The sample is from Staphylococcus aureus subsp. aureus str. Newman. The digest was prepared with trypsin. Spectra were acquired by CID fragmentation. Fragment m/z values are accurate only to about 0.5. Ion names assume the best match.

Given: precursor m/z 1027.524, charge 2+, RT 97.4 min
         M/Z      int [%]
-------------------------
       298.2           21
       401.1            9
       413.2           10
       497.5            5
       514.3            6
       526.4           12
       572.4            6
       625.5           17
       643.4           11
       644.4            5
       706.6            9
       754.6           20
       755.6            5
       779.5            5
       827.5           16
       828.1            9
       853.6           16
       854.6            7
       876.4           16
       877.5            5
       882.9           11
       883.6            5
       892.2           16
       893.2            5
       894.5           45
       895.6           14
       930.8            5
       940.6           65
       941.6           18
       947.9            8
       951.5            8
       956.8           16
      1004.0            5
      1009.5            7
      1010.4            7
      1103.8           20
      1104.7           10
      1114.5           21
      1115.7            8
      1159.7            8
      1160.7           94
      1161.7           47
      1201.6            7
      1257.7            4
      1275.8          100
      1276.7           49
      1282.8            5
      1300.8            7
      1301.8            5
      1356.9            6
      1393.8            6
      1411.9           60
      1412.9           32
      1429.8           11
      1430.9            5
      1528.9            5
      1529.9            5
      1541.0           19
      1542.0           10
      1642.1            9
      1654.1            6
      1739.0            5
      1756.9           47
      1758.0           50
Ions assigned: 298.2 = y2 +LR(+10), 413.2 = y3 +D, 526.4 = y4 +I, 625.5 = y5 +V, 754.6 = y6 +E, 853.6 = y7 +V, 940.6 = y8 +S, 1103.8 = y9 +Y, 1160.7 = y10 +G, 1275.8 = y11 +D, 1411.9 = y12 +K(+8), 1541.0 = y13 +E, 1654.1 = y14 +L, 827.5 = y14^2, 892.2 = y15^2 +E, 956.8 = y16^2 +E, 401.1 = b4, 514.3 = b5 +L, 643.4 = b6 +E, 779.5 = b7 +K(+8), 894.5 = b8 +D, 951.5 = b9 +G, 1114.5 = b10 +Y, 1201.6 = b11 +S, 1300.8 = b12 +V, 1429.8 = b13 +E, 1528.9 = b14 +V, 1642.1 = b15 +I, 1756.9 = b16 +D, 1257.7 = y11-H2O, 1393.8 = y12-H2O, 876.4 = b8-H2O, 1282.8 = b12-H2O, 1739.0 = b16-H2O, 706.6 = y12^2 or b13-H2O^2, 644.4 = b6 iso1, 755.6 = y6 iso1, 854.6 = y7 iso1, 895.6 = b8 iso1, 941.6 = y8 iso1, 1104.7 = y9 iso1, 1115.7 = b10 iso1, 1161.7 = y10 iso1, 1276.7 = y11 iso1, 1301.8 = b12 iso1, 1412.9 = y12 iso1, 1430.9 = b13 iso1, 1529.9 = b14 iso1, 1542.0 = y13 iso1, 1758.0 = b16 iso1
Top candidate: AAEELEK(+8)DGYSVEVIDLR(+10) (prob. 0.99)
Modified residues: a heavy SILAC label on K7 and a heavy SILAC label on R18
Molecular formula: C76[13C]12H142N16[15N]6O33
Calculated mass: 2053.0334 Da
Share of listed intensity explained: 92%
Bond coverage: 15 of 17